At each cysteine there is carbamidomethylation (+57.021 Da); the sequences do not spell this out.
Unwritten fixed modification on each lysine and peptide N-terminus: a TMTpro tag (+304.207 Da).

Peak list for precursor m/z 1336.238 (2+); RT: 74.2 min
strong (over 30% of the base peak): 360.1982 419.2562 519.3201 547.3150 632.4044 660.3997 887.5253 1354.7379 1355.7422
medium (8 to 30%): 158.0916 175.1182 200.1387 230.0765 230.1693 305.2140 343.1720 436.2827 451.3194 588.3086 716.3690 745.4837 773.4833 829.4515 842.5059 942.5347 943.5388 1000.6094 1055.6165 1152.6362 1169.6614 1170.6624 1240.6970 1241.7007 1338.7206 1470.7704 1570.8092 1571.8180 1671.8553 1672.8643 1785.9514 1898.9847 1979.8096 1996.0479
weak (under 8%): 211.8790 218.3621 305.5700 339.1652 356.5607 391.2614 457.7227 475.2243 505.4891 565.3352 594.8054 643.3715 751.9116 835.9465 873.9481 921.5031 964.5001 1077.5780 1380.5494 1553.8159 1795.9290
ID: NQILNLTTDNANILLQIDNAR (99%)
Theoretical neutral mass: 2670.4625 Da
Explained intensity: 70%
Bonds covered: 18 of 20
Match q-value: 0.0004
Source protein: Keratin, type I cytoskeletal 10 (KRT10, P13645)
Position in protein: 208-228
Observed mass: 2670.461 Da
Peak labels:
y1-NH3 158.0916
y1 175.1182
internal DN 230.0765
cleaved tag 305.2140
y3-NH3 343.1720
y3 360.1982
a1 391.2614
b1 419.2562
y4 475.2243
a2 519.3201
b2 547.3150
y5 588.3086
a3 632.4044
b3-NH3 643.3715
b3 660.3997
y6 716.3690
a4 745.4837
b4 773.4833
y7 829.4515
b5 887.5253
y8 942.5347
y8 isotope 943.5388
b6 1000.6094
y9 1055.6165
y10-NH3 1152.6362
y10 1169.6614
y11 1240.6970
y11 isotope 1241.7007
y12 1354.7379
y14 1570.8092
y14 isotope 1571.8180
y15 1671.8553
y15 isotope 1672.8643
y17 1898.9847

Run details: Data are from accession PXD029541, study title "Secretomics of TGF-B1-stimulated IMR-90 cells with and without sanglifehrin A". Organism(s): Homo sapiens. Sample conditions: strain: IMR-90; material: lung fibroblast culture supernatant (secretome); method: TMT multiplexed, Orbitrap Fusion Lumos; extract: tryptic peptides. Protease used: trypsin.